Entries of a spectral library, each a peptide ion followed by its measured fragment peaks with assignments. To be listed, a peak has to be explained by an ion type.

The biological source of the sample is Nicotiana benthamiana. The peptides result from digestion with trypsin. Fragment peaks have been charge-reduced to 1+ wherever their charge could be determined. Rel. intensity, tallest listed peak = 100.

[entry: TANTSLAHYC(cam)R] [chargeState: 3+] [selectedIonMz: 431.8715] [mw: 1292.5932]
Peak peak_mz I(rel) assignment
1 110.072 10 imm(H)
2 112.087 2 imm(R-NH3)
3 133.043 1 imm(C(cam))
4 136.076 8 imm(Y)
5 145.097 100 a2
6 155.081 1 b2-H2O
7 158.093 2 y1-NH3
8 171.076 6 TS-H2O internal
9 173.092 31 b2
10 173.128 7 SL-CO internal
11 175.119 12 y1
12 183.113 2 SL-H2O internal
13 186.087 6 AN internal
14 188.103 11 NT-CO internal
15 189.087 3 TS internal
16 198.087 2 NT-H2O internal
17 201.123 4 SL internal
18 216.098 14 NT internal
19 269.124 1 b3-H2O
20 287.135 2 b3
21 318.123 1 y2-NH3
22 335.150 4 y2
23 495.234 2 y8-H2O²⁺
24 498.213 18 y3
25 552.256 3 y9-H2O²⁺
26 588.268 1 y10-NH3²⁺
27 618.245 2 y4-NH3
28 635.272 47 y4
29 706.309 49 y5
30 819.393 19 y6
31 906.425 40 y7
32 1007.473 12 y8
33 1104.490 8 y9-NH3
34 1121.515 9 y9
35 1192.553 3 y10
Est. probability: 0.99

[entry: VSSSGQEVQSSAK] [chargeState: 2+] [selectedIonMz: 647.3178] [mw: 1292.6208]
Peak peak_mz I(rel) assignment
1 101.071 10 imm(Q)
2 102.055 5 imm(E)
3 117.066 5 SG-CO internal
4 129.102 11 y1-H2O
5 130.086 8 y1-NH3
6 145.061 9 SG internal
7 147.076 24 SS-CO internal
8 147.113 21 y1
9 157.061 17 SS-H2O internal
10 159.113 60 a2
11 169.097 24 b2-H2O
12 175.071 26 SS internal
13 186.087 16 GQ internal
14 187.108 66 b2
15 214.082 21 SSG-H2O internal
16 216.098 5 QS internal
17 218.150 11 y2
18 232.092 4 SSG internal
19 256.129 32 b3-H2O
20 273.119 7 SGQ internal
21 305.182 16 y3
22 315.130 5 GQE internal
23 339.166 2 QEV-H2O internal
24 343.161 10 b4-H2O
25 357.176 3 QEV internal
26 360.151 4 SSGQ internal
27 392.214 49 y4
28 402.161 5 SGQE internal
29 429.719 5 y8-H2O²⁺
30 458.722 5 y9-NH3²⁺
31 467.235 3 y9²⁺
32 501.746 4 y10-H2O²⁺
33 502.262 4 y5-H2O
34 503.246 9 y5-NH3
35 520.273 60 y5
36 545.263 6 y11-H2O²⁺
37 619.341 57 y6
38 657.284 3 b7-H2O
39 675.294 8 b7
40 730.373 2 y7-H2O
41 748.384 93 y7
42 859.415 15 y8-NH3
43 876.443 41 y8
44 916.437 12 y9-NH3
45 933.464 100 y9
46 1003.473 3 y10-NH3
47 1020.496 68 y10
48 1089.518 9 y11-H2O
49 1107.528 92 y11
50 1177.542 3 y12-NH3
51 1194.560 50 y12
Est. probability: 0.99

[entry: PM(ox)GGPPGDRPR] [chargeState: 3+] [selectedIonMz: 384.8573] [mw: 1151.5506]
Peak peak_mz I(rel) assignment
1 112.087 6 imm(R-NH3)
2 127.087 4 GP-CO internal
3 155.082 5 GP internal
4 158.093 2 y1-NH3
5 175.119 19 y1
6 181.097 30 b2-CH4SO
7 205.064 8 M(ox)G internal
8 212.103 8 GGP internal
9 214.640 11 y3²⁺
10 217.101 5 a2
11 238.118 4 b3-CH4SO
12 245.096 23 b2
13 254.161 8 y2-H2O
14 262.086 3 M(ox)GG internal
15 272.171 23 y2
16 295.140 3 b4-CH4SO
17 349.191 3 y6²⁺
18 359.138 17 b4
19 367.161 14 PPGD internal
20 411.246 4 y3-NH3
21 428.273 31 y3
22 456.191 4 b5
23 526.273 2 y4-NH3
24 583.295 13 y5-NH3
25 600.321 3 y5
26 680.347 29 y6-NH3
27 697.375 14 y6
28 777.400 15 y7-NH3
29 794.427 20 y7
30 851.448 10 y8
31 908.470 100 y9
32 991.506 83 y10-CH4SO
33 1055.505 38 y10
34 1152.556 13 p
Est. probability: 0.95